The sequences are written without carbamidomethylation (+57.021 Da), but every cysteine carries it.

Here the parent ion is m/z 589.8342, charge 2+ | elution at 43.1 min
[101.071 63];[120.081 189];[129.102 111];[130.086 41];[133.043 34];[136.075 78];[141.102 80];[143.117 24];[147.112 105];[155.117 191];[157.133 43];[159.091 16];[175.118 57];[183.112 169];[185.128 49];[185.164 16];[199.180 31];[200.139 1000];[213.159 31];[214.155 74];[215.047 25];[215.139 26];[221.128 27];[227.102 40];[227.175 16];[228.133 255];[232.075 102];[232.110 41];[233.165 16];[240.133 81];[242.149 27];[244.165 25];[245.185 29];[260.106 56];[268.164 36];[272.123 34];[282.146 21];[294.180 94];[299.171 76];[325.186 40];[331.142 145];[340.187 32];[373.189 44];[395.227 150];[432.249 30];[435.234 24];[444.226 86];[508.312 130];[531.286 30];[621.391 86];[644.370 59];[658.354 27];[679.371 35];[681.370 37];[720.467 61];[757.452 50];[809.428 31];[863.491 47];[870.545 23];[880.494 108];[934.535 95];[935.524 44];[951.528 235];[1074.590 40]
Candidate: NIACVILTFK, confident, 99%
Theoretical neutral mass: 1177.6529 Da; Backbone bonds with an ion: 8 of 9; Protein's organism: Homo sapiens
Assignments:
[101.071 63] none;[120.081 189] immonium F;[129.102 111] y1-H2O;[130.086 41] y1-NH3;[133.043 34] immonium C(cam);[136.075 78] none;[141.102 80] none;[143.117 24] none;[147.112 105] y1;[155.117 191] none;[157.133 43] IA-CO internal;[159.091 16] none;[175.118 57] none;[183.112 169] none;[185.128 49] IA internal;[185.164 16] VI-CO internal;[199.180 31] IL-CO internal;[200.139 1000] a2;[213.159 31] VI internal;[214.155 74] none;[215.047 25] none;[215.139 26] LT internal;[221.128 27] none;[227.102 40] none;[227.175 16] IL internal;[228.133 255] b2;[232.075 102] AC internal;[232.110 41] CV-CO internal;[233.165 16] none;[240.133 81] none;[242.149 27] none;[244.165 25] none;[245.185 29] none;[260.106 56] CV internal;[268.164 36] none;[272.123 34] none;[282.146 21] b3-NH3;[294.180 94] y2;[299.171 76] b3;[325.186 40] none;[331.142 145] ACV internal;[340.187 32] none;[373.189 44] CVI internal;[395.227 150] y3;[432.249 30] none;[435.234 24] none;[444.226 86] IACV internal;[508.312 130] y4;[531.286 30] none;[621.391 86] y5;[644.370 59] none;[658.354 27] none;[679.371 35] none;[681.370 37] none;[720.467 61] y6;[757.452 50] none;[809.428 31] none;[863.491 47] none;[870.545 23] none;[880.494 108] y7;[934.535 95] none;[935.524 44] none;[951.528 235] y8;[1074.590 40] none

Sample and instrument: Taxonomy: Homo sapiens. Recorded for this sample: run type: fraction series; strain: HCCLM3; material: cells; health: hepatocellular carcinoma; method: Q Exactive, data-dependent LC-MS/MS. The method of fragmentation was HCD.